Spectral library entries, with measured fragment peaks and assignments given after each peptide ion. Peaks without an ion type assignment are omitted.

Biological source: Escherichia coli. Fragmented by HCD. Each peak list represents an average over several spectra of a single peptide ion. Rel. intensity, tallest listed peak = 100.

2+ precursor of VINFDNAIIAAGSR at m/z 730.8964
120.081 38 immonium F
158.093 7 y1-NH3
175.120 42 y1
185.165 100 a2
199.180 17 int. II-CO
213.160 47 b2
227.176 6 int. II
228.134 19 int. IN
234.124 33 int. NF-CO
262.119 20 int. NF
299.171 6 int. NAI
319.173 17 y3
327.203 31 b3
373.181 14 y4-NH3
390.210 18 y4
461.248 48 y5
557.304 6 y6-NH3
574.331 73 y6
687.416 58 y7
758.458 34 y8
872.498 57 y9
873.488 22 y9 13C
987.522 76 y10
1134.594 48 y11
1231.606 12 y12-NH3
1248.636 71 y12
Reliability: 0.99

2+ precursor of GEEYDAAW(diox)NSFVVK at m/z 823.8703
120.081 18 immonium F
129.102 35 y1-H2O
130.087 23 y1-NH3
136.076 77 immonium Y
143.082 8 int. AA
147.113 36 y1
159.077 63 a2
187.072 100 b2
246.182 20 y2
259.095 10 int. EE
279.099 16 int. YD
316.114 38 b3
334.177 8 int. SFV
345.251 14 y3
349.152 8 int. NSF
492.321 15 y4
579.346 18 y5
657.312 9 y11-H2O^2
693.398 16 y6
894.433 8 y7-NH3
911.462 21 y7
982.503 36 y8
1053.538 35 y9
1168.556 37 y10
1169.574 14 y10 13C
1331.643 9 y11
Reliability: 0.99

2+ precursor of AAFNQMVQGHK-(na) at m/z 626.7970
120.081 100 immonium F
143.082 17 b2
555.761 16 y9^2
591.279 12 y10^2
721.335 20 y6
849.402 14 y7
963.442 36 y8
1110.509 18 y9
Reliability: 0.99

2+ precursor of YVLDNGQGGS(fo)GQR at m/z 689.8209
101.071 5 immonium Q
136.076 69 immonium Y
175.119 23 y1
235.144 100 a2
263.139 45 b2
475.223 3 y4
532.247 4 y5
589.267 29 y6
717.325 10 y7
774.350 17 y8
888.393 22 y9
986.392 5 y10-NH3
1003.416 33 y10
1099.473 4 y11-NH3
1116.502 36 y11
Reliability: 0.99

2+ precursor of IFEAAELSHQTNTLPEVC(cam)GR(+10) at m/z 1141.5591
102.055 7 immonium E
110.071 36 immonium H
120.080 45 immonium F
143.081 8 int. AA
185.127 17 y1
199.107 5 int. PE-CO
225.097 17 int. SH
227.102 15 int. PE
233.164 43 a2
242.148 13 y2
243.133 4 int. EL
249.123 6 int. FE-CO
260.105 5 int. VC(cam)
261.159 37 b2
266.124 12 int. HQ
277.117 23 int. FE
314.170 8 int. AEL
326.170 10 int. PEV
348.154 29 int. FEA
353.156 9 int. SHQ
385.207 8 int. AAEL
390.201 22 b3
401.163 6 int. EAAE
402.178 22 y3
419.191 15 int. FEAA
461.238 13 b4
486.200 5 int. PEVC(cam)
501.246 31 y4
504.280 5 a5
532.275 9 b5
630.289 6 y5
661.317 11 b6
727.341 100 y6
840.424 19 y7
941.471 14 y8
1055.515 17 y9
1156.562 35 y10
1266.605 5 y11-H2O
1267.596 12 y11-NH3
1284.619 24 y11
1421.677 15 y12
1508.710 19 y13
1621.793 7 y14
Reliability: 0.99